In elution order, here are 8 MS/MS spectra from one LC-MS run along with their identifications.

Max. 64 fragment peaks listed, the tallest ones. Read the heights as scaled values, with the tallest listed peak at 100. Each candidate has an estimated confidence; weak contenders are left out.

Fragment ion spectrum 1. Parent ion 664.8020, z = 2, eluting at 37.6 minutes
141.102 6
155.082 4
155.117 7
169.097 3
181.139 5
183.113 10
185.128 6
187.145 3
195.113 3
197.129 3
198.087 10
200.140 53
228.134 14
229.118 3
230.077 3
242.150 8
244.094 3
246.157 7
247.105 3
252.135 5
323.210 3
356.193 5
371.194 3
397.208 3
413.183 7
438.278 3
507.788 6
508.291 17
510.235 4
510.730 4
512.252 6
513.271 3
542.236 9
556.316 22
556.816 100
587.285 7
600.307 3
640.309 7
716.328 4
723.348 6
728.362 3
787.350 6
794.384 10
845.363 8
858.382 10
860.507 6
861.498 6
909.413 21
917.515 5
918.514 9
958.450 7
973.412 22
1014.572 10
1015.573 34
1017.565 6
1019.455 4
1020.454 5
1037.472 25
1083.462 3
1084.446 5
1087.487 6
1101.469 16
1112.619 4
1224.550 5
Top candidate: NLQDAM[+15.9949]QVC[+125.0477]R[+10.0083]
How sure: strong, 90%
Organism: Homo sapiens
Observed mass: 1327.589 Da
Peak annotations: 185.128 = y1 | 200.140 = a2 | 228.134 = b2 | 356.193 = b3 | 413.183 = y2 | 512.252 = y3 | 542.236 = y8-H2O++ | 640.309 = y4 | 723.348 = y5-CH4SO | 787.350 = y5 | 794.384 = y6-CH4SO | 858.382 = y6 | 909.413 = y7-CH4SO | 973.412 = y7 | 1037.472 = y8-CH4SO | 1083.462 = y8-H2O | 1084.446 = y8-NH3 | 1101.469 = y8

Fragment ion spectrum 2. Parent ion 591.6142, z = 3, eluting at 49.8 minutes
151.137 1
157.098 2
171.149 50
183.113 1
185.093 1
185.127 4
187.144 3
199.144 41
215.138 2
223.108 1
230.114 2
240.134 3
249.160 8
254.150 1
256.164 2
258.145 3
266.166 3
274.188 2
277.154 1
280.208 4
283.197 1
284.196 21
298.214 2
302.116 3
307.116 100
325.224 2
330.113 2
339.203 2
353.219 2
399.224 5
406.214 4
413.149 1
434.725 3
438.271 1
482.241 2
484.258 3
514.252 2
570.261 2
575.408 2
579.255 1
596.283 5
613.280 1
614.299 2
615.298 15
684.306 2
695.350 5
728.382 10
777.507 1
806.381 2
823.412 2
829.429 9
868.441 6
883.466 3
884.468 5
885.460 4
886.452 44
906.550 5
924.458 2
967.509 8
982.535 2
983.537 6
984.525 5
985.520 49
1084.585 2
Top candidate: TC[+125.0477]TTVAFTQVNSEDK[+4.0251]
How sure: strong, 90%
Organism: Homo sapiens
Observed mass: 1771.821 Da
Peak annotations: 151.137 = y1 | 266.166 = y2 | 302.116 = a2 | 330.113 = b2 | 413.149 = b3-H2O | 482.241 = y4 | 579.255 = y5-NH3 | 596.283 = y5 | 684.306 = b6-H2O | 695.350 = y6 | 806.381 = y7-NH3 | 823.412 = y7 | 924.458 = y8

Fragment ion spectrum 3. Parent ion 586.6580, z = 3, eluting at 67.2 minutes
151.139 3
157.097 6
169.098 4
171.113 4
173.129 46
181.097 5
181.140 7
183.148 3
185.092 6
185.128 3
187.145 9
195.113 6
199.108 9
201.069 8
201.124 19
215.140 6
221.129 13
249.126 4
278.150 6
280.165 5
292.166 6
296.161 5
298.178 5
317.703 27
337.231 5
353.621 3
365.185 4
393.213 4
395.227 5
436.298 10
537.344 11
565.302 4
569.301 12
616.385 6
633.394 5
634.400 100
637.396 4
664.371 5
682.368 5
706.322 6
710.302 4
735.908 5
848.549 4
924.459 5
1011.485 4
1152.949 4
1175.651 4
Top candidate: TVSPPTVC[+125.0477]TIPTVVGR[+6.0201]
How sure: strong, 90%
Organism: Homo sapiens
Observed mass: 1756.952 Da
Peak annotations: 157.097 = internal VG | 171.113 = internal PT-CO | 173.129 = a2 | 181.097 = internal PT-H2O | 181.140 = y1 | 185.092 = internal SP | 187.145 = internal TI-CO | 195.113 = internal PP | 199.108 = internal PT | 201.124 = b2 | 215.140 = internal TI | 278.150 = internal PPT-H2O | 280.165 = internal PTV-H2O | 296.161 = internal PPT | 298.178 = internal PTV | 317.703 = y6++ | 337.231 = y3 | 395.227 = internal PPTV | 436.298 = y4 | 537.344 = y5 | 565.302 = b6-H2O | 616.385 = y6-H2O | 634.400 = y6 | 664.371 = b7-H2O | 682.368 = b7 | 735.908 = y13++ | 1011.485 = b9 | 1175.651 = y10

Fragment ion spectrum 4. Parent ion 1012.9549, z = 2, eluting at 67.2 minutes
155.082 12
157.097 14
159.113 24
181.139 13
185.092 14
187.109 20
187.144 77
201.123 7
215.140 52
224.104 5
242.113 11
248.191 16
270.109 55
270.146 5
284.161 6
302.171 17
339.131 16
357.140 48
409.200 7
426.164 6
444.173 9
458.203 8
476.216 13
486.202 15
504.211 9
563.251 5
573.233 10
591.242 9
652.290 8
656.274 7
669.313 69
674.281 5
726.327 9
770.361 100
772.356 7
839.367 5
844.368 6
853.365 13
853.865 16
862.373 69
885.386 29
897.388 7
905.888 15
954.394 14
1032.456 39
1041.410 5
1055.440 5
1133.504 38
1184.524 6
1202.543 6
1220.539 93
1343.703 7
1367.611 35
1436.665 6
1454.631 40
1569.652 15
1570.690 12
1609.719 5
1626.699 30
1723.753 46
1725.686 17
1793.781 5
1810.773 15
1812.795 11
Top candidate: TLSPGDSFSTFDTPYC[+125.0477]R[+6.0201]
How sure: strong, 90%
Organism: Homo sapiens
Observed mass: 2023.895 Da
Peak annotations: 155.082 = internal PG | 157.097 = internal SP-CO | 181.139 = y1 | 185.092 = internal SP | 187.144 = a2 | 201.123 = internal LS | 215.140 = b2 | 224.104 = internal SPG-H2O | 242.113 = internal SPG | 270.109 = internal PGD | 284.161 = b3-H2O | 302.171 = b3 | 357.140 = internal SPGD | 409.200 = y2 | 504.211 = internal PGDSF | 591.242 = internal PGDSFS | 652.290 = y4-NH3 | 669.313 = y4 | 770.361 = y5 | 853.365 = y14-H2O++ | 853.865 = y14-NH3++ | 862.373 = y14++ | 885.386 = y6 | 905.888 = y15++ | 1032.456 = y7 | 1133.504 = y8 | 1220.539 = y9 | 1367.611 = y10 | 1454.631 = y11 | 1569.652 = y12 | 1626.699 = y13 | 1723.753 = y14 | 1810.773 = y15

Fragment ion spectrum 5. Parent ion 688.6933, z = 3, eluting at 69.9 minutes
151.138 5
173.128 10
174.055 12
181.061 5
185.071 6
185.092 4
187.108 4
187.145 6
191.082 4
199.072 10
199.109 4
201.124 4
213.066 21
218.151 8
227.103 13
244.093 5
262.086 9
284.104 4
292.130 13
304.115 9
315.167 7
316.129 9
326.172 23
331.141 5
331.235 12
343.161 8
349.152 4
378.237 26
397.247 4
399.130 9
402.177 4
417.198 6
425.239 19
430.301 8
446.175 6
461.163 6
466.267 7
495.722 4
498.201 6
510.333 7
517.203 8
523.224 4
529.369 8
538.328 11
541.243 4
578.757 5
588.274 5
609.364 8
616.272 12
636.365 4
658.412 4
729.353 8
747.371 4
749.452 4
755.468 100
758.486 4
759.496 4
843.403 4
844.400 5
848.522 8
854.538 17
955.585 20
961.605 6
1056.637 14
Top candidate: TW(+3.99)GADVINM(+15.99)TTVPEVVLAK
How sure: strong, 90%
Molecular formula: C91H150N22O30S
Calculated mass: 2063.0609 Da
Share of listed intensity explained: 64%
Organism: Homo sapiens
Observed mass: 2063.058 Da
Peak annotations: 199.109 = internal PE-CO | 201.124 = y2-NH3 | 218.151 = y2 | 227.103 = internal PE | 244.093 = internal GAD | 262.086 = internal NM(+15.99) | 292.130 = b2 | 326.172 = internal VPE | 331.141 = b3-H2O | 331.235 = y3 | 343.161 = internal GADV | 349.152 = b3 | 378.237 = y7++ | 402.177 = b4-H2O | 425.239 = internal VPEV | 430.301 = y4 | 517.203 = b5-H2O | 529.369 = y5 | 538.328 = internal PEVVL | 609.364 = internal PEVVLA | 616.272 = b6-H2O | 658.412 = y6 | 729.353 = b7-H2O | 747.371 = b7 | 755.468 = y7 | 843.403 = b8-H2O | 844.400 = b8-H2O M+1 | 854.538 = y8 | 955.585 = y9 | 1056.637 = y10

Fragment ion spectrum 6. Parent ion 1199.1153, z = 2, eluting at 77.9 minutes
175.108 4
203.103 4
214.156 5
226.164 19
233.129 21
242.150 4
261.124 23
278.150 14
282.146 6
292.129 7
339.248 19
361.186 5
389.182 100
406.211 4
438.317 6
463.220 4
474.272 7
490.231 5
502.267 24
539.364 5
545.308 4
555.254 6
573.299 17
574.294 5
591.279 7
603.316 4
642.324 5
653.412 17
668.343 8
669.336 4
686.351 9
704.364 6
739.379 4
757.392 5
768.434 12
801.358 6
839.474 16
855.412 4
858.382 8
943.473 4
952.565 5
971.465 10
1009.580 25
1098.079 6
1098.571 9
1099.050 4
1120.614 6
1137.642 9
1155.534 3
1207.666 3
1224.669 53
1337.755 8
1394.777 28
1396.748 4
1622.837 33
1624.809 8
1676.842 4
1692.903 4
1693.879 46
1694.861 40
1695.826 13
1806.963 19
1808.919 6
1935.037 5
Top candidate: TTPYQIAC[+125.0477]GISQGLADNTVIAK[+8.0142]
How sure: strong, 90%
Organism: Homo sapiens
Observed mass: 2396.216 Da
Peak annotations: 175.108 = a2 | 203.103 = b2 | 214.156 = internal QI-CO | 226.164 = y2 | 233.129 = internal PY-CO | 242.150 = internal QI | 261.124 = internal PY | 282.146 = b3-H2O | 292.129 = internal YQ | 339.248 = y3 | 389.182 = internal PYQ | 438.317 = y4 | 463.220 = b4 | 490.231 = internal TPYQ | 502.267 = internal PYQI | 539.364 = y5 | 591.279 = b5 | 653.412 = y6 | 686.351 = b6-H2O | 704.364 = b6 | 757.392 = b7-H2O | 768.434 = y7 | 801.358 = internal PYQIAC[+125.0477] | 839.474 = y8 | 952.565 = y9 | 1009.580 = y10 | 1098.079 = y20++ | 1098.571 = y20++ M+1 | 1120.614 = y11-NH3 | 1137.642 = y11 | 1224.669 = y12 | 1337.755 = y13 | 1394.777 = y14 | 1622.837 = y15 | 1676.842 = y16-NH3 | 1693.879 = y16 | 1806.963 = y17 | 1935.037 = y18

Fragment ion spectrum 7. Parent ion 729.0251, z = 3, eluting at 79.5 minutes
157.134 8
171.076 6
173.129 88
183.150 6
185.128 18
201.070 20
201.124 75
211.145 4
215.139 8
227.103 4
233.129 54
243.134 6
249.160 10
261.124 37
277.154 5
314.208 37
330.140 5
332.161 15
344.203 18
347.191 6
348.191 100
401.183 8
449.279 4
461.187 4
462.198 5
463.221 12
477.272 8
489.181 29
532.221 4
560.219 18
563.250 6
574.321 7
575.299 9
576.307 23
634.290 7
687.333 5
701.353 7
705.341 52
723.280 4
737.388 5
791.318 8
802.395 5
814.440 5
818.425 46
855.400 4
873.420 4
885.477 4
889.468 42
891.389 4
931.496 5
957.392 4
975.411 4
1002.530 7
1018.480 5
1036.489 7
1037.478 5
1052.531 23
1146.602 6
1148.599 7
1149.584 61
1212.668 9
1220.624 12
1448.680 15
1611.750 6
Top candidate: TVLYPYC[+125.0477]APYALELDYR[+10.0083]
How sure: strong, 90%
Organism: Homo sapiens
Observed mass: 2184.053 Da
Peak annotations: 173.129 = a2 | 185.128 = y1 | 201.124 = b2 | 215.139 = internal LE-CO | 233.129 = internal YP-CO | 243.134 = internal LE | 249.160 = internal LY-CO | 261.124 = internal YP | 277.154 = internal LY | 314.208 = b3 | 332.161 = internal APY | 348.191 = y2 | 449.279 = a4 | 463.221 = y3 | 477.272 = b4 | 489.181 = internal PYC[+125.0477] | 560.219 = internal PYC[+125.0477]A | 574.321 = b5 | 575.299 = y9++ | 576.307 = y4 | 687.333 = y5-H2O | 705.341 = y5 | 737.388 = b6 | 818.425 = y6 | 889.468 = y7 | 1018.480 = b8-H2O | 1036.489 = b8 | 1052.531 = y8 | 1149.584 = y9 | 1220.624 = y10 | 1448.680 = y11 | 1611.750 = y12

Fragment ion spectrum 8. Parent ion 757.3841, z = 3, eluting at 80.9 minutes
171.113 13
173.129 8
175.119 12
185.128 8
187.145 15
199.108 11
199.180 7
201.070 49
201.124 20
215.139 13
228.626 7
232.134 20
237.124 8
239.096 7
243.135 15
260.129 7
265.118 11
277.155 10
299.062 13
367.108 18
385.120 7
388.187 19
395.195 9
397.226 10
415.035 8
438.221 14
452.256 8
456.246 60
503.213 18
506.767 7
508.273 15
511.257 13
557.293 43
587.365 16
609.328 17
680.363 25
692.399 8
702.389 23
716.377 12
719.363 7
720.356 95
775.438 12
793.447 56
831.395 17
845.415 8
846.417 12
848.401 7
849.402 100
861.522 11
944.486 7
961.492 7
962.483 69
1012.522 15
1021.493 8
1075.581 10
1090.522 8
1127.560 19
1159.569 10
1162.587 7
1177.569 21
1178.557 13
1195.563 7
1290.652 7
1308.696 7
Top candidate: TPPEAIALC[+125.0477]SSLLEYTPSSR[+10.0083]
How sure: strong, 90%
Organism: Homo sapiens
Observed mass: 2269.130 Da
Peak annotations: 171.113 = a2 | 173.129 = internal SL-CO | 185.128 = y1 | 199.108 = b2 | 201.124 = internal SL | 215.139 = internal LE-CO | 228.626 = y4++ | 237.124 = internal YT-CO | 243.135 = internal LE | 265.118 = internal YT | 395.195 = internal PPEA | 456.246 = y4 | 557.293 = y5 | 609.328 = b6 | 680.363 = b7 | 720.356 = y6 | 775.438 = b8-H2O | 793.447 = b8 | 849.402 = y7 | 962.483 = y8 | 1075.581 = y9 | 1090.522 = b10-H2O | 1177.569 = b11-H2O | 1195.563 = b11 | 1290.652 = b12-H2O

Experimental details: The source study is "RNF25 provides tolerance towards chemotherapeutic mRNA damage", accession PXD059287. Origin (species): Homo sapiens. Recorded for this sample: strain: HAP1; material: cells; dose: 5 µM; time: 4 hours; extract: diGly (ubiquitin remnant) peptide enrichment. The peptides come from proteins digested with trypsin. Instrument: Q Exactive Plus (fragmentation by HCD).